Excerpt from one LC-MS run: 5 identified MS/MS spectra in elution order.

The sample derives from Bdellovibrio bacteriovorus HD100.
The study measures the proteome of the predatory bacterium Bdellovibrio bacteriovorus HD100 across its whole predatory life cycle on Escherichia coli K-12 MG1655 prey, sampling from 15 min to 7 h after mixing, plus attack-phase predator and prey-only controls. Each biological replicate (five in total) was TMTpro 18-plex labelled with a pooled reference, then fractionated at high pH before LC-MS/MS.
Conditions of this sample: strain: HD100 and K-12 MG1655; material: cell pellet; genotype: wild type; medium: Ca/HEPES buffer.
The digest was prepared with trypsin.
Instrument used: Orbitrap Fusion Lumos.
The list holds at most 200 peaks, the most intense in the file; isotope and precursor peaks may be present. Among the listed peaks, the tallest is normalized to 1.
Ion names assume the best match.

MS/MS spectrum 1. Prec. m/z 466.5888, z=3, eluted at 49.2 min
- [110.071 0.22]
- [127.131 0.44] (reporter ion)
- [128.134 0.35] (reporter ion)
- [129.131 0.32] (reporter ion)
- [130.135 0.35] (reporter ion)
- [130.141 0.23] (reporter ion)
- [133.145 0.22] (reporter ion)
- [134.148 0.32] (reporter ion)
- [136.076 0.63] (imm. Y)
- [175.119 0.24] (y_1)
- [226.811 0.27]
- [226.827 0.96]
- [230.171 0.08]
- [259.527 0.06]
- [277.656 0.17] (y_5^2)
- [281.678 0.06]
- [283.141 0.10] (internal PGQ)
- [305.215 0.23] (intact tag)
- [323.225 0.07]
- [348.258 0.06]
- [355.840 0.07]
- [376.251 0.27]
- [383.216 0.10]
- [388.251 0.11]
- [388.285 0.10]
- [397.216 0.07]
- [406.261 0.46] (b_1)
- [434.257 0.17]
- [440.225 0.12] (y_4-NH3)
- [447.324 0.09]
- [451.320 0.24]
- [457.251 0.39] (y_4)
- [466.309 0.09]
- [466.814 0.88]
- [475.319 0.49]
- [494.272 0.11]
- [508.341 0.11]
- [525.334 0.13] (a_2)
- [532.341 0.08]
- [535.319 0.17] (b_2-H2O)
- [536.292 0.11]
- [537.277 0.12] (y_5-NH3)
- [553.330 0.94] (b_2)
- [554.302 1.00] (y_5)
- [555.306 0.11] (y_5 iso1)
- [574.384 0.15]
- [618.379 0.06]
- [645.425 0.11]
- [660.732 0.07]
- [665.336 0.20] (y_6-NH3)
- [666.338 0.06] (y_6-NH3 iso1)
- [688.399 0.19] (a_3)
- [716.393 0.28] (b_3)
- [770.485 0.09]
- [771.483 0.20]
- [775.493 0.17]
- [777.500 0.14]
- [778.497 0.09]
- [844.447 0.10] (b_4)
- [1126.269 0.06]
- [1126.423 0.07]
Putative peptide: [TMTpro]-TFYQPPGQR
Match confidence: 99%
Runners-up: none close
Modified residues: a TMTpro tag on the N-terminus; Molecular formula: C58[13C]7H97N15[15N]2O17; Stretches of unproven order: P6-Q8

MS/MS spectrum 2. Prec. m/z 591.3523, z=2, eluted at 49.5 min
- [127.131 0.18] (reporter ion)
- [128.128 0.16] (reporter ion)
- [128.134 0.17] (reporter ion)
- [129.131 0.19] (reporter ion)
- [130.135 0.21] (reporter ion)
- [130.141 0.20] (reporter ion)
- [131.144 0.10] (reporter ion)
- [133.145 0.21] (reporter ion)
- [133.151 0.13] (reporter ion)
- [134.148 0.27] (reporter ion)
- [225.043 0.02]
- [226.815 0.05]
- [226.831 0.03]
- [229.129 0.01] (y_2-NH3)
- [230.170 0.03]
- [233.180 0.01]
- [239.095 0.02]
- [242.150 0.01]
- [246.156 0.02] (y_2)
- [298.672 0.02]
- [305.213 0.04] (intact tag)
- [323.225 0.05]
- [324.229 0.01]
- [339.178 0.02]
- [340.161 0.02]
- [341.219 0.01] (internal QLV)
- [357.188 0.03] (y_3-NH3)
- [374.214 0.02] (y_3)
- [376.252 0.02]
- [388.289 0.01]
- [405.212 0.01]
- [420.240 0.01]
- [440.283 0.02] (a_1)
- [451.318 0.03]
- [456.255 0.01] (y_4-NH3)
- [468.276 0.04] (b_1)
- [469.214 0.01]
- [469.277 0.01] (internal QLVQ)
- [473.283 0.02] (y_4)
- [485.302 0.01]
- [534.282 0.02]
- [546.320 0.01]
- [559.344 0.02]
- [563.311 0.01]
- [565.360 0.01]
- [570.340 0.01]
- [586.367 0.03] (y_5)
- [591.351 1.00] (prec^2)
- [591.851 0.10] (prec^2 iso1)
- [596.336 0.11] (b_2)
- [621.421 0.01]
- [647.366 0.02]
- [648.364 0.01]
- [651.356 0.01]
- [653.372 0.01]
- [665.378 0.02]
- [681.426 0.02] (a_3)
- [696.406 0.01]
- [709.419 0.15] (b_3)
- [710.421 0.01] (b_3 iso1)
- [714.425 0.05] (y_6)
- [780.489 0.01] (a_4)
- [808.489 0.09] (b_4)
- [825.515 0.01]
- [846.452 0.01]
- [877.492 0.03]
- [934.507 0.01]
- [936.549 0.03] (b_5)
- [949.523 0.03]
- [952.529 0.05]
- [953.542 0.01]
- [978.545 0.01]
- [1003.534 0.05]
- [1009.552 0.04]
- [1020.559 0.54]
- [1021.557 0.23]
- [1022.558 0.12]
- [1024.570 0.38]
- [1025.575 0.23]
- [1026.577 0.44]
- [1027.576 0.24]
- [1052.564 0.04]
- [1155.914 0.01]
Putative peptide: [TMTpro]-YQLVQAR
Match confidence: 99%
Runners-up: none close
Modified residues: a TMTpro tag on the N-terminus; Molecular formula: C47[13C]7H89N13[15N]2O14; Stretches of unproven order: A6-R7

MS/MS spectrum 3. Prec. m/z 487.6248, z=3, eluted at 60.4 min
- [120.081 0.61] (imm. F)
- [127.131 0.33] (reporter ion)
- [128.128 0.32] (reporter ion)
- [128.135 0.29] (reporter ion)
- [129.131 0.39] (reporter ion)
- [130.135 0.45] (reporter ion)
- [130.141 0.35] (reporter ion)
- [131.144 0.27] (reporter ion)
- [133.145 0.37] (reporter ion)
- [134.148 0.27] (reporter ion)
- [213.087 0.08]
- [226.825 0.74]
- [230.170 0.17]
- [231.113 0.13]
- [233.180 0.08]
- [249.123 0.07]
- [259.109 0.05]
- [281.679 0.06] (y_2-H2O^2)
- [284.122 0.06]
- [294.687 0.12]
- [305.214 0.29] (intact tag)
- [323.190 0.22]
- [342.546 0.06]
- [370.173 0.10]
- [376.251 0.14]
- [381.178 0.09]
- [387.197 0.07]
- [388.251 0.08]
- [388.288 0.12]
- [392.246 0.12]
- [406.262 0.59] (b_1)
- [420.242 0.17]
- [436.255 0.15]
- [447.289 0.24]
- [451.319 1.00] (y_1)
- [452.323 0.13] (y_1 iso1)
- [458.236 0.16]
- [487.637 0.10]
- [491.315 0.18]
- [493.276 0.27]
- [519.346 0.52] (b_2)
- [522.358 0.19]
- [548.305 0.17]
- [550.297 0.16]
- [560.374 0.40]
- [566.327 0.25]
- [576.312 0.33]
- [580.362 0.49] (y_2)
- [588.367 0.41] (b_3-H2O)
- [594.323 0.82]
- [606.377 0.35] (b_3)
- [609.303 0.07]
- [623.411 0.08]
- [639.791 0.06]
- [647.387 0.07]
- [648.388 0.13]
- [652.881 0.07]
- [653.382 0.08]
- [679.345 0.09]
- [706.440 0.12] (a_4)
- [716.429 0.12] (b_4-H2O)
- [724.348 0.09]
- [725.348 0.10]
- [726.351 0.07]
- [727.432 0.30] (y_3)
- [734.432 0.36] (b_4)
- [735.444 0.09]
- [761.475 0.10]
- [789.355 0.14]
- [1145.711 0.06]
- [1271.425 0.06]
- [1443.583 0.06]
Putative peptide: [TMTpro]-TLSQFEK[TMTpro]
Match confidence: 98%
Runners-up: none close
Modified residues: a TMTpro tag on the N-terminus and a TMTpro tag on K7; Molecular formula: C54[13C]14H111N11[15N]4O19; Stretches of unproven order: none

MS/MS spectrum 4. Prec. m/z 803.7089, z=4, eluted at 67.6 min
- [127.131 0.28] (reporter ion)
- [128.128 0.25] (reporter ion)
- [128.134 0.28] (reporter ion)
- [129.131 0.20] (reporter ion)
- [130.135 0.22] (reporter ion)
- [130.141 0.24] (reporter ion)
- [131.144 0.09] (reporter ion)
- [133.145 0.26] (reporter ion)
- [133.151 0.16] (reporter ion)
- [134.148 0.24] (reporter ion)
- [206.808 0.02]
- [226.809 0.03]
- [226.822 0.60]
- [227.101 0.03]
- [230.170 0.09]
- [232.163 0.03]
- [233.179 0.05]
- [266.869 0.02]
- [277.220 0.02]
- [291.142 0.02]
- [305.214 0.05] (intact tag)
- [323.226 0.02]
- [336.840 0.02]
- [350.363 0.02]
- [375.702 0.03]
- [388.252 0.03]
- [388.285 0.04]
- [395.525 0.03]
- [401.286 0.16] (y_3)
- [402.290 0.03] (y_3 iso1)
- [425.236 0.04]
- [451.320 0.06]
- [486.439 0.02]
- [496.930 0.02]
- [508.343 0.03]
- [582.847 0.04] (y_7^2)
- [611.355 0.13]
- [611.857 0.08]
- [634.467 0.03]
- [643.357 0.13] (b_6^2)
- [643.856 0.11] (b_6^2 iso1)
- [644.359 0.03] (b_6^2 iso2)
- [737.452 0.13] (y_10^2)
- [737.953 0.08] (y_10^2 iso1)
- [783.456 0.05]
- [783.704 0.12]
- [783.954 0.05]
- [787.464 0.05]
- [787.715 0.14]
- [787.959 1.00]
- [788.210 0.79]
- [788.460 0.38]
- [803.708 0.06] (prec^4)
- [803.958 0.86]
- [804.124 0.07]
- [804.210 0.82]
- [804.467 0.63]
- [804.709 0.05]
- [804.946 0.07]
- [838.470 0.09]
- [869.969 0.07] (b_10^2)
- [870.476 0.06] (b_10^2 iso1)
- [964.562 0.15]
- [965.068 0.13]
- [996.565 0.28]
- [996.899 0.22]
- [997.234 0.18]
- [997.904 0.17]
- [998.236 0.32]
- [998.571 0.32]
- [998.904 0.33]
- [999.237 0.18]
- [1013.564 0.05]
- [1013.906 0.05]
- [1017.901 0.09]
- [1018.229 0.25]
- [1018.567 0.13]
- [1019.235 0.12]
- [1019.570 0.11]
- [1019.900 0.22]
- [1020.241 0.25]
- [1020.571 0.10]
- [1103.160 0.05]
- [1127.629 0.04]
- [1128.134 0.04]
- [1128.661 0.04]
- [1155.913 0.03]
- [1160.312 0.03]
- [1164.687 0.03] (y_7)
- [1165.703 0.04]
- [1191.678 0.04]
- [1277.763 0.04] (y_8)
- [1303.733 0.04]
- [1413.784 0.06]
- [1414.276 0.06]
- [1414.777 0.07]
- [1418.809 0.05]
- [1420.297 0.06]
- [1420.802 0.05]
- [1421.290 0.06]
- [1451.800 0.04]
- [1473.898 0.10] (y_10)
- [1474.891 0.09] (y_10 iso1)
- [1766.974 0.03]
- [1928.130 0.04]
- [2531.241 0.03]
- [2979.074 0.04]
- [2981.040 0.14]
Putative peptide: [TMTpro]-M[Oxidation]GTNEK[TMTpro]PEVQPVISK[TMTpro]EDLLR
Match confidence: 90%
Runners-up: none close
Modified residues: a TMTpro tag on the N-terminus, oxidation on M1, a TMTpro tag on K6 and a TMTpro tag on K15; Molecular formula: C122[13C]21H242N30[15N]6O43S; Stretches of unproven order: M1-K6, P7-Q10, P11-V12, S14-D17, L18-R20

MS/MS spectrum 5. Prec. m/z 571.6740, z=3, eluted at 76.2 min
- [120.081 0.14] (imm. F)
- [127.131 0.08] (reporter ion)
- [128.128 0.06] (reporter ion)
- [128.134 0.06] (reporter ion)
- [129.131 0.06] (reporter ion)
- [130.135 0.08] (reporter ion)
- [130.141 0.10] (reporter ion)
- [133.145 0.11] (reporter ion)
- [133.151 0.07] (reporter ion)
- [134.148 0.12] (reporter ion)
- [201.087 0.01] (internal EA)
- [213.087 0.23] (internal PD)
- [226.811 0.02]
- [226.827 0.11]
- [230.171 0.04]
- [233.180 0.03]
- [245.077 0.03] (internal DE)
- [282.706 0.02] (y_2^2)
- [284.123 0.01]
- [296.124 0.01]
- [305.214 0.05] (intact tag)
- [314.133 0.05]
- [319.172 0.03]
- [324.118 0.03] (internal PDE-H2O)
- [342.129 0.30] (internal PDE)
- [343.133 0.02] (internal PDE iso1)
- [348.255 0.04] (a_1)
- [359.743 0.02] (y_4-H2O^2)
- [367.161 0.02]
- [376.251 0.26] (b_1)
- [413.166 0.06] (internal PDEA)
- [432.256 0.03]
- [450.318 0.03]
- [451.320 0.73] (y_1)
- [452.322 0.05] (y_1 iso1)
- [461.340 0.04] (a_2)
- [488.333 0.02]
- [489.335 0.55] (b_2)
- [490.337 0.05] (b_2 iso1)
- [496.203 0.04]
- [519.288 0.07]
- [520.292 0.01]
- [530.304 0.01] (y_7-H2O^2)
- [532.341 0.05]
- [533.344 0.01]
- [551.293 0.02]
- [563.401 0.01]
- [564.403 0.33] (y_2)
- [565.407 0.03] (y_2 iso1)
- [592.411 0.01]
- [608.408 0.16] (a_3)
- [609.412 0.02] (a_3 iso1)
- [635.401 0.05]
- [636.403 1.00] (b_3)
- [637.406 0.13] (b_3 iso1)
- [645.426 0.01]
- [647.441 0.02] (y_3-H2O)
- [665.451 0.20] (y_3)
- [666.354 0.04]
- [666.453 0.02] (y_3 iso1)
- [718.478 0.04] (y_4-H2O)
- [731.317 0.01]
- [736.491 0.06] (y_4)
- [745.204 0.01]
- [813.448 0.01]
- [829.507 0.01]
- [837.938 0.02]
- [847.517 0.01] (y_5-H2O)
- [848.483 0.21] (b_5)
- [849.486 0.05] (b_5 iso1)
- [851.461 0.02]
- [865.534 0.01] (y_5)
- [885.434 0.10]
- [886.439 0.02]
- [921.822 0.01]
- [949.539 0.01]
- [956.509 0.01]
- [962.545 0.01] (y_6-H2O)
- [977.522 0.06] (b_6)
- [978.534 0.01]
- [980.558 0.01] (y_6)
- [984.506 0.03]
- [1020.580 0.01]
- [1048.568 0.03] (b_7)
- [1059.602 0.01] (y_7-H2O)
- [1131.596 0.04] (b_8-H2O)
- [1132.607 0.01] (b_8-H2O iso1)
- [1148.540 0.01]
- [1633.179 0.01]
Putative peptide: [TMTpro]-ALFPDEATLK[TMTpro]
Match confidence: 99%
Runners-up: none close
Modified residues: a TMTpro tag on the N-terminus and a TMTpro tag on K10; Molecular formula: C67[13C]14H131N13[15N]4O22; Stretches of unproven order: none